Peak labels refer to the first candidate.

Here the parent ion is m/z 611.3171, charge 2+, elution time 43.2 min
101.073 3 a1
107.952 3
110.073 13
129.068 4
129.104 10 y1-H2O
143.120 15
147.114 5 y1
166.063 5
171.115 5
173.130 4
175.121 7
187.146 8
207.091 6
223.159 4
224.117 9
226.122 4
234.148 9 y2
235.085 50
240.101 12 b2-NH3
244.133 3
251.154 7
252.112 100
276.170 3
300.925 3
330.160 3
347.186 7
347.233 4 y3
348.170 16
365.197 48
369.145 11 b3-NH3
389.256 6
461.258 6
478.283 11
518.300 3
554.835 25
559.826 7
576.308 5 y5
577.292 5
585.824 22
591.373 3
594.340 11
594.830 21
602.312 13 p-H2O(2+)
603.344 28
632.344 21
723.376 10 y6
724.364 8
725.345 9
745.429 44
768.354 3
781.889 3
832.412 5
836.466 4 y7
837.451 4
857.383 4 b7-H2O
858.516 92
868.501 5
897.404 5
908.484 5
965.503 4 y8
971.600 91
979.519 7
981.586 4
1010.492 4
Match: QQELFNDISK
Confidence: 90%
Modifications: none
Chemical formula: C53H84N14O19
Monoisotopic mass: 1220.6037 Da
Precursor error: +13.0 ppm
Bond coverage: 7 of 9
Observed mass: 1220.620 Da
Order taken from the database: N6-D7
Likely also present: NHLLLNEITR [z=2] - 175.121 -> y1 | 252.112 -> b2 | 276.170 -> y2 | 365.197 -> b3 | 389.256 -> y3 | 478.283 -> b4 | 518.300 -> y4 | 632.344 -> y5 | 745.429 -> y6 | 858.516 -> y7 | 971.600 -> y8

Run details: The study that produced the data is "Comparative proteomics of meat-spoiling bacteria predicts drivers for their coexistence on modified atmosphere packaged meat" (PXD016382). Experimental condition: material: bacterial cells; medium: meat simulation medium; time: exponential growth phase. Digested with trypsin. Instrument = Q Exactive HF-X; fragmentation = HCD.